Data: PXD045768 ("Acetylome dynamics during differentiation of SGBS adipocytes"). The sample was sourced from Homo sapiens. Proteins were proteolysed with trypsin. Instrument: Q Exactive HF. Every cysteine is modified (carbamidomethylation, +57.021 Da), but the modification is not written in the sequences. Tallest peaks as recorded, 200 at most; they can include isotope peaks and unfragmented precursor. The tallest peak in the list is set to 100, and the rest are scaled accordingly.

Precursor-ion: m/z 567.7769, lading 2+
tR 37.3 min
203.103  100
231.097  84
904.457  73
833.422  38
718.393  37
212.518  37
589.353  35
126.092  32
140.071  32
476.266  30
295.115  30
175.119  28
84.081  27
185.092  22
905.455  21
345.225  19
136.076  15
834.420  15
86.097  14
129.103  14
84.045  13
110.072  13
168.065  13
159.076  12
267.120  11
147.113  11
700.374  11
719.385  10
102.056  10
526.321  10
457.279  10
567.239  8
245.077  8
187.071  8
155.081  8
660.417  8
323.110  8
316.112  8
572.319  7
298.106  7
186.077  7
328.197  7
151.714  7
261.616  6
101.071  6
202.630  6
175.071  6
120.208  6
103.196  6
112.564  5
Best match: TEADELMK[+42.0106]R (confidence 99%)
PTMs: acetylation on K8
Elemental formula: C46H79N13O18S
Mass error: +0.5 ppm
Intensity explained: 63%
Protein's organism: Homo sapiens
Observed mass: 1133.539 Da
Order not fixed by the main ion series: T1-E2
Fragment assignments: y1 175.12; y2 345.23; y3 476.27; y4 589.35; y5 718.39; y6 833.42; y7 904.46; b2 231.10; y2-NH3 328.20; y4-NH3 572.32; a2 203.10; internal AD-CO 159.08; internal AD 187.07; internal DE 245.08; internal EAD-H2O 298.11; internal EAD 316.11; imm E-H2O 84.05; imm L/I 86.10; imm E 102.06; imm K(ac)-NH3 126.09; y6 isotope 834.42; y7 isotope 905.46